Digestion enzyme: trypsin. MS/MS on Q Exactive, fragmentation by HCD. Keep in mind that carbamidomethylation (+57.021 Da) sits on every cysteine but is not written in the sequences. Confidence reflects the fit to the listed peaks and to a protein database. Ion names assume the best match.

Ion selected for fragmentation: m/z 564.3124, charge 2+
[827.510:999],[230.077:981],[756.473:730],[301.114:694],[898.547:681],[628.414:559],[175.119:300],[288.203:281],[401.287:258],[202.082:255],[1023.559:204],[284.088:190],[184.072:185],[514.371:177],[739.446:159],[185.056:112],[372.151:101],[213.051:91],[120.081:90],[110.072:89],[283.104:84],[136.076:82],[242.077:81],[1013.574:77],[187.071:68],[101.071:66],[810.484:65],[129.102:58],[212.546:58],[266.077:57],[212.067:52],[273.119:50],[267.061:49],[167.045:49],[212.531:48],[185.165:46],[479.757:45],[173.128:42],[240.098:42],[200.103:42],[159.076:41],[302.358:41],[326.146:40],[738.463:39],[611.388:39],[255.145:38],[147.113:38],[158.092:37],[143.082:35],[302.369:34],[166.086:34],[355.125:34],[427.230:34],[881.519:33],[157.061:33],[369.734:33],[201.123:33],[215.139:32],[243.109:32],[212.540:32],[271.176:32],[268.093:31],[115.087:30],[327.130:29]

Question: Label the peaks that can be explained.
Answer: y1 +R (175.119), y2 +L (288.203), y3 +I (401.287), y4 +L (514.371), y5 +N (628.414), y6 +Q (756.473), y7 +A (827.510), y8 +A (898.547), y9 +D (1013.574), b2 +ND (230.077), b3 +A (301.114), b4 +A (372.151), y1-NH3 (158.092), y2-NH3 (271.176), y5-NH3 (611.388), y6-NH3 (739.446), y7-NH3 (810.484), y8-NH3 (881.519), b2-H2O (212.067), b2-NH3 (213.051), b3-H2O (283.104), b3-NH3 (284.088), b4-NH3 (355.125), a2 (202.082), a3 (273.119), int. AA-CO (115.087), int. AA (143.082), int. DA-CO (159.076), int. DA (187.071), int. AQ (200.103), int. QN (243.109), int. AQNL (427.230), Q immonium (101.071)

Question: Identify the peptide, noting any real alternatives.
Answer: NDAAQNLILR
Probability: 99%